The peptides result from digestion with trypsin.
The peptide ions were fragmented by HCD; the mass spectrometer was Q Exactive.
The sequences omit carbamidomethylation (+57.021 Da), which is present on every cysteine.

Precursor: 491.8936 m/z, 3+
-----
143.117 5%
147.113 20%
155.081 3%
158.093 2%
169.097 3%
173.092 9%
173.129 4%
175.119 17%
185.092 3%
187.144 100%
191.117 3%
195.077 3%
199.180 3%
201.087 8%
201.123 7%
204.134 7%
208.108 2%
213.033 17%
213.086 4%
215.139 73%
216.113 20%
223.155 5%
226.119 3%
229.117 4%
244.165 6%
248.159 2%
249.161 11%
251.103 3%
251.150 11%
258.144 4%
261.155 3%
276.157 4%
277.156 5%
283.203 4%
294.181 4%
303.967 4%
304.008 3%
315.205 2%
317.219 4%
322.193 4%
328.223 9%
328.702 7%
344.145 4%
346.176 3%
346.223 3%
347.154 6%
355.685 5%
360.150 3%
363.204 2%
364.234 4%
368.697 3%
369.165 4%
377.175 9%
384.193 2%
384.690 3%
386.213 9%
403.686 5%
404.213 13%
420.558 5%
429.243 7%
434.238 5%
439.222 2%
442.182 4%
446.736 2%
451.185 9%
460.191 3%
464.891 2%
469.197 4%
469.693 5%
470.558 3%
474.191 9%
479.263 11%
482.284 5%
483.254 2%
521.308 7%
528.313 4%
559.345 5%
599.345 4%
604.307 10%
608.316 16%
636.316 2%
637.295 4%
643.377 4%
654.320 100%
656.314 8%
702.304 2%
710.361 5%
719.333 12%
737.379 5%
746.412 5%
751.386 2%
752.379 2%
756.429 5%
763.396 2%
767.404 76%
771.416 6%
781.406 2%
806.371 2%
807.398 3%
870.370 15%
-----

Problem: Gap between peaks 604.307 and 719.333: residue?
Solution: Spacing 115.026 -> aspartate (D), residue mass 115.027.

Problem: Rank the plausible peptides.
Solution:
#1 HLIDEM[Oxidation]DLNSDR (prob. 99%)

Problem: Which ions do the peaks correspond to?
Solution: 175.12 (y1); 377.18 (y3); 604.31 (y5); 719.33 (y6); 251.15 (b2); 364.23 (b3); 479.26 (b4); 870.37 (b7); 158.09 (y1-NH3); 360.15 (y3-NH3); 474.19 (y4-NH3); 702.30 (y6-NH3); 346.22 (b3-H2O); 369.17 (b6-H2O 2+); 806.37 (b7-CH4SO); 223.16 (a2); 470.56 (p-CH4SO 3+)
Another precursor seems to contribute: TLIYGATSR, charge 2, m/z 491.27; its peaks: 215.14 (b2); 328.22 (b3); 434.24 (y4); 654.32 (y6); 767.40 (y7)